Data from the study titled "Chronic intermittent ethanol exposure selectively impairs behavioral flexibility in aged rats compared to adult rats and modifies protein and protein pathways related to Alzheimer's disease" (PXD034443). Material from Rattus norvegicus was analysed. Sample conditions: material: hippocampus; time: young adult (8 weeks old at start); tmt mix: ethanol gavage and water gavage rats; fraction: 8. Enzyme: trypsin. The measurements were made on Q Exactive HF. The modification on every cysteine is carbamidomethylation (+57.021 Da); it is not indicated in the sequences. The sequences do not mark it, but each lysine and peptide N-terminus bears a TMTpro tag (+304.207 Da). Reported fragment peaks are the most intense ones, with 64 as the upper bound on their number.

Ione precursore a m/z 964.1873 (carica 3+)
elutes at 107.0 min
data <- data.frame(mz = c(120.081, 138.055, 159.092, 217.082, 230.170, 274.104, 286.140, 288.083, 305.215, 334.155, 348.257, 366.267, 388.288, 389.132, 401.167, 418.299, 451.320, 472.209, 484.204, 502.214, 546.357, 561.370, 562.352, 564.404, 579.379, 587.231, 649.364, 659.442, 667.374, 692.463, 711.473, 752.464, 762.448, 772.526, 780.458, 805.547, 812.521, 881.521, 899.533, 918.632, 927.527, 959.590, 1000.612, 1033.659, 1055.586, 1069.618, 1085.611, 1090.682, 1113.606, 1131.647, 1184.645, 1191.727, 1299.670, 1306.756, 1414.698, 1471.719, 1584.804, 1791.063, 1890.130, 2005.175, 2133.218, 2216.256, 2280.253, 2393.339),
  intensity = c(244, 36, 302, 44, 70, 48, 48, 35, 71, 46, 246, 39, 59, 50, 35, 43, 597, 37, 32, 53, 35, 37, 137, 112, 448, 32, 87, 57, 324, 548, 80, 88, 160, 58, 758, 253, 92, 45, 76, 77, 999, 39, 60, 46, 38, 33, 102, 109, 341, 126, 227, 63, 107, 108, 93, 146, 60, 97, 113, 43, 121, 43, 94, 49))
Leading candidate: GGFTIFWADDGLDTGDLLLQK
Match probability: 99%
Not ruled out: none
Modifications: only the fixed ones; Chemical formula: C121[13C]14H206N26[15N]4O39; Monoisotopic mass: 2889.5410 Da; Share of listed intensity explained: 78%; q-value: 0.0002
Ions assigned: Imm-F 120.081, Imm-W 159.092, internal-DT 217.082, internal-DTG 274.104, internal-DGL 286.140, internal-DDG 288.083, intact tag 305.215, internal-FW 334.155, internal-DTGD 389.132, internal-DDGL 401.167, y_1 451.320, y_2-H2O 561.370, y_2-NH3 562.352, y_2 579.379, b_4-H2O 649.364, b_4 667.374, y_3 692.463, a_5 752.464, b_5-H2O 762.448, b_5 780.458, y_4 805.547, a_6 899.533, y_5 918.632, b_6 927.527, y_6 1033.659, a_7 1085.611, y_7 1090.682, b_7 1113.606, b_8 1184.645, y_8 1191.727, b_9 1299.670, y_9 1306.756, b_10 1414.698, b_11 1471.719, b_12 1584.804